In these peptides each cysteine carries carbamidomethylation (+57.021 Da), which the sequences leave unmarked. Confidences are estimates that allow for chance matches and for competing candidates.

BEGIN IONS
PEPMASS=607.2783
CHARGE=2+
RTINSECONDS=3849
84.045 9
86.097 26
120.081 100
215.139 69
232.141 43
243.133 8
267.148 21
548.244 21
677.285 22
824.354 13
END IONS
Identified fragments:
| m/z | ion |
|---|---|
| 84.045 | imm. E-H2O |
| 86.097 | imm. L/I |
| 120.081 | imm. F |
| 215.139 | a2 |
| 232.141 | y2 |
| 243.133 | b2 |
| 548.244 | y5 |
| 677.285 | y6 |
| 824.354 | y7 |
Likeliest peptide: EIFFENSDGR (confidence 0.99)
Mass error: +0.8 ppm | Bond coverage: 5 of 9 | Observed mass: 1212.542 Da | Stretches of unproven order: E1-I2, N6-D8, G9-R10

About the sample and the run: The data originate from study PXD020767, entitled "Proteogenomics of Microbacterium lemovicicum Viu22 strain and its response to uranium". Sampled organism(s): Microbacterium sp. LEw-1055. The sample: strain: Viu22. Proteins were subjected to digestion with trypsin. MS instrument: Q Exactive HF.